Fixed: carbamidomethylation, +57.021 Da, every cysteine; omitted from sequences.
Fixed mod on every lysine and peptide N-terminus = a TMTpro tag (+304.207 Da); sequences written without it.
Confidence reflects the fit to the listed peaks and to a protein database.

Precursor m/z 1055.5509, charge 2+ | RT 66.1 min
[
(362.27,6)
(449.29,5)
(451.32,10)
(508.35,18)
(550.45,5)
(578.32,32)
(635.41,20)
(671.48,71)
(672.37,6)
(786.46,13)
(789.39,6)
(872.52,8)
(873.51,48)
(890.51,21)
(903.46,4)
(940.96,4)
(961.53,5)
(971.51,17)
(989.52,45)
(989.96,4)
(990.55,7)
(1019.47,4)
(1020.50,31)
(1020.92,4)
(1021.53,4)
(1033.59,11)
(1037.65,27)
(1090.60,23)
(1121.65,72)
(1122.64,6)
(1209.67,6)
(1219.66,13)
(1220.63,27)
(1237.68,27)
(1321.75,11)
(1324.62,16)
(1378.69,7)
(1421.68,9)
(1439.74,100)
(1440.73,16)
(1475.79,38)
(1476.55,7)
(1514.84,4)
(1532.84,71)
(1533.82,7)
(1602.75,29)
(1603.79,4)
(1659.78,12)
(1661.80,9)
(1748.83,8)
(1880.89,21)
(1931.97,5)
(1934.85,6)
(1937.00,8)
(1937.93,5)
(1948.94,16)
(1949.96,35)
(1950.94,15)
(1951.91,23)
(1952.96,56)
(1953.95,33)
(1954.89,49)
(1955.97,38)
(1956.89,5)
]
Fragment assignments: 1439.74 -> b12, 1121.65 -> y7, 671.48 -> y3, 1532.84 -> y12, 873.51 -> y5, 989.52 -> b8, 1475.79 -> y11, 578.32 -> b3, 1020.50 -> y6, 1602.75 -> b13, 1237.68 -> b10, 1220.63 -> y8, 1090.60 -> b9, 890.51 -> b7, 635.41 -> b4, 508.35 -> y2, 971.51 -> b8-H2O, 1324.62 -> b11, 1440.73 -> b12 M+1, 786.46 -> y4, 1219.66 -> b10-H2O, 1659.78 -> b14, 1321.75 -> y9, 451.32 -> y1, 1661.80 -> y13, 1421.68 -> b12-H2O, 872.52 -> b7-H2O, 1748.83 -> y14, 1533.82 -> y12 M+1, 1378.69 -> y10, 1122.64 -> y7 M+1, 672.37 -> y3 M+1, 362.27 -> b1, 1209.67 -> a10, 789.39 -> b6, 449.29 -> b2, 961.53 -> a8, 550.45 -> a3, 1603.79 -> b13 M+1, 1514.84 -> y12-H2O
Peptide: GSEGPGTVTFSDYGK - 99%
Formula: C81[13C]14H146N18[15N]4O31
Theoretical neutral mass: 2109.0875 Da
Error: -0.1 ppm
Matched intensity: 69%
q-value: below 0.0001
Taxon: Streptomyces formicae
Stretches of unproven order: none

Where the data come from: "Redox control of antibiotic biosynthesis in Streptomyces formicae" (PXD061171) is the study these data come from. Origin (species): Streptomyces formicae. The sample: material: whole-cell biomass; medium: SFM agar; time: 5 days growth. Proteins were cut into peptides with trypsin. The measurements used Orbitrap Eclipse as the mass spectrometer and CID for fragmentation. The fragment scans are low resolution (about ±0.5 m/z).